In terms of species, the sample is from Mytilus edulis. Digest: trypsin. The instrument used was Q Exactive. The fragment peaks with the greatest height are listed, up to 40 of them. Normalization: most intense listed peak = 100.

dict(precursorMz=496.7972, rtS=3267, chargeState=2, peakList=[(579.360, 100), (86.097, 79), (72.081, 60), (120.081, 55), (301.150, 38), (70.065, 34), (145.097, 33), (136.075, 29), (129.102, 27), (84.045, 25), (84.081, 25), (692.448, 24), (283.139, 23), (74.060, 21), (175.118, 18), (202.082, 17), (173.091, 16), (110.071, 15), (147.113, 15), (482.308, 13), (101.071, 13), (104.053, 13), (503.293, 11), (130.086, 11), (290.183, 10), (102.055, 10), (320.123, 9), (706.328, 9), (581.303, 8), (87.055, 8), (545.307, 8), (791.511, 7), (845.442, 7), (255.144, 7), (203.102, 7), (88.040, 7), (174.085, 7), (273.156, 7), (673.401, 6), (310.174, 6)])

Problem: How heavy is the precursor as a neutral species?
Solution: 991.580 Da; that is (m/z − 1.00728) times 2.

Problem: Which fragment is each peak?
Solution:
175.12: y1 +R
482.31: y4 +PPI
579.36: y5 +P
290.18: y5^2
692.45: y6 +I
791.51: y7 +V
202.08: b2 +NS
301.15: b3 +V
283.14: b3-18
87.06: a1
174.09: a2
273.16: a3
70.07: imm P
72.08: imm V
86.10: imm L/I

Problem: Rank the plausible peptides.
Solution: {"NSVIPPPIR": "very strong, 99%"}

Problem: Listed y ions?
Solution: y1, y4, y5, y6 and y7.